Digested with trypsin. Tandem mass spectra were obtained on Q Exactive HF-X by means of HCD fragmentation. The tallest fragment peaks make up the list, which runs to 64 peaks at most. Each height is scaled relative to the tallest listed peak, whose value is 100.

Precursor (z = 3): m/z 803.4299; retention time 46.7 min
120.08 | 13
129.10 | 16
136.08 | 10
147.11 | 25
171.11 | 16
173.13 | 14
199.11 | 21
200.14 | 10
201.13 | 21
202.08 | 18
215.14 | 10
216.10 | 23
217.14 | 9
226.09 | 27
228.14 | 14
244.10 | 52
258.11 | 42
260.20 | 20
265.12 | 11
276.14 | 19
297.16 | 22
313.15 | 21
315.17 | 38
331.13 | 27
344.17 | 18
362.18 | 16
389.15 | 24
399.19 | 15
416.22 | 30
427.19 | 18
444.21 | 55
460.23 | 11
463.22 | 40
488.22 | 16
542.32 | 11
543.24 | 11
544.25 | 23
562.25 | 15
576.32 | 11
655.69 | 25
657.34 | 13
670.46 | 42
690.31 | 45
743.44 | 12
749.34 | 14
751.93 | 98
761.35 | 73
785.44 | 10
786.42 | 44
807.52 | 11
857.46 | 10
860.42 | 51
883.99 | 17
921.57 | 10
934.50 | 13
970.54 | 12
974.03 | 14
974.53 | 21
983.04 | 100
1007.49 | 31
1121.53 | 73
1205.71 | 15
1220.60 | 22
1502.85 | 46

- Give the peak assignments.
  y1-H2O at 129.10; immonium Y at 136.08; y1 at 147.11; a2 at 173.13; b2 at 201.13; int. AEG at 258.11; y2 at 260.20; b3-H2O at 297.16; b3 at 315.17; int. SNE at 331.13; int. PTY-H2O at 344.17; int. PTY at 362.18; int. TPAE at 399.19; a4 at 416.22; b4-NH3 at 427.19; b4 at 444.21; int. PTYT at 463.22; y6 at 670.46; y14 2+ at 751.93; y7 at 807.52; y16 2+ at 883.99; y8 at 921.57; y18-H2O 2+ at 974.03; y18-NH3 2+ at 974.53; y18 2+ at 983.04; y11 at 1205.71; y14 at 1502.85

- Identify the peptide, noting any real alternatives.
  LSNEPTYTPAEGNLNHPLTVIK
Confidence: 99%

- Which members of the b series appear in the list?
  b2, b3 and b4.